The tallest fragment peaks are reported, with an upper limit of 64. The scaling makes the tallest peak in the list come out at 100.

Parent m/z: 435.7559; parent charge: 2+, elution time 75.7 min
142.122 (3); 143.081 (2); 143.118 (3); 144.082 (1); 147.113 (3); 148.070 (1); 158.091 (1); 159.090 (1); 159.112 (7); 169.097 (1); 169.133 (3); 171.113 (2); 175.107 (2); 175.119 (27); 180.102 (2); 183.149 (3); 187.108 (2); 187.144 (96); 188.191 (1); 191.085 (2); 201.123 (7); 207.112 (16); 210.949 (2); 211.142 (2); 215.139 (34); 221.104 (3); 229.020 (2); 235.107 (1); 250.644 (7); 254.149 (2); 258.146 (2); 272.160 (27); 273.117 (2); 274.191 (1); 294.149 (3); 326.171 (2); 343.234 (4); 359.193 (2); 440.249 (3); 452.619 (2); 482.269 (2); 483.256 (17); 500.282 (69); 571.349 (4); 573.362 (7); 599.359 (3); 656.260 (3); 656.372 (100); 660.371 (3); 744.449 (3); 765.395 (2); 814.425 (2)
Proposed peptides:
* TLGVPLDR, 0.95
Mods: none | Elemental formula: C38H67N11O12 | Mass error: +0.2 ppm | Source protein: NADH:ubiquinone reductase (non-electrogenic) (AZI86_08260, A0A150WSV8) | Position in protein: 268-275 | Protein's organism: Bdellovibrio bacteriovorus | Neutral mass: 869.497 Da | Order taken from the database: T1-L2, P5-D7
Identified fragments: 143.118 = LG-CO internal, 158.091 = y1-NH3+, 171.113 = LG internal, 175.119 = y1+, 183.149 = PL-CO internal, 187.144 = a2+, 211.142 = PL internal, 215.139 = b2+, 250.644 = y4++, 254.149 = b3-H2O+, 272.160 = b3+, 273.117 = y2-NH3+, 326.171 = PLD internal, 482.269 = y4-H2O+, 483.256 = y4-NH3+, 500.282 = y4+, 656.372 = y6+

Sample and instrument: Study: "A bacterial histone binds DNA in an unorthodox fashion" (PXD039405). The sample: organism: Bdellovibrio bacteriovorus; material: cells; extract: whole cell extract; method: Q Exactive, HCD, 120 min gradient. The proteins had been digested by trypsin. Fragmentation mode: HCD.